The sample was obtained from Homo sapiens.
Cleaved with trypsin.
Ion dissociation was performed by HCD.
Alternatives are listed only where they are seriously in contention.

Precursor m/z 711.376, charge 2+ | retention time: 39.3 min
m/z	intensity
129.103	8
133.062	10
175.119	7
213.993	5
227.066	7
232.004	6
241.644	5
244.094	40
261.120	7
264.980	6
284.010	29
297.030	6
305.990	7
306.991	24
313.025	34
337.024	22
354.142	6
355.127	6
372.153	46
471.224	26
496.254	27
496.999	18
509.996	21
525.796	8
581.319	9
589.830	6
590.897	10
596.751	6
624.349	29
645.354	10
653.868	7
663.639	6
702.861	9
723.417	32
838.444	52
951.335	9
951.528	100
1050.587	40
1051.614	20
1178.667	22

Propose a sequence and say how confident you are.
1. DQQVLDVKSYAR: 99%

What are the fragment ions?
951.53 (y(8)), 838.44 (y(7)), 372.15 (b(3)), 244.09 (b(2)), 1050.59 (y(9)), 723.42 (y(6)), 624.35 (y(5)), 496.25 (y(4)), 471.22 (b(4)), 1178.67 (y(10)), 645.35 (y(11)-NH3++), 581.32 (y(10)-NH3++), 702.86 (parent-NH3++), 525.80 (y(9)++), 653.87 (y(11)++), 175.12 (y(1)), 227.07 (b(2)-NH3), 589.83 (y(10)++), 354.14 (b(3)-H2O), 355.13 (b(3)-NH3)

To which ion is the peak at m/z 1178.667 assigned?
That peak, m/z 1178.667, is y(10): the last 10 residues (QVLDVKSYAR), charge 1+.

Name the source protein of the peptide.
SUMO-activating enzyme subunit 2 (UBA2, Q9UBT2), residues 309 to 320.

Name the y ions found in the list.
y1, y4, y5, y6, y7, y8, y9, y10 and y11.

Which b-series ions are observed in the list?
b2, b3 and b4.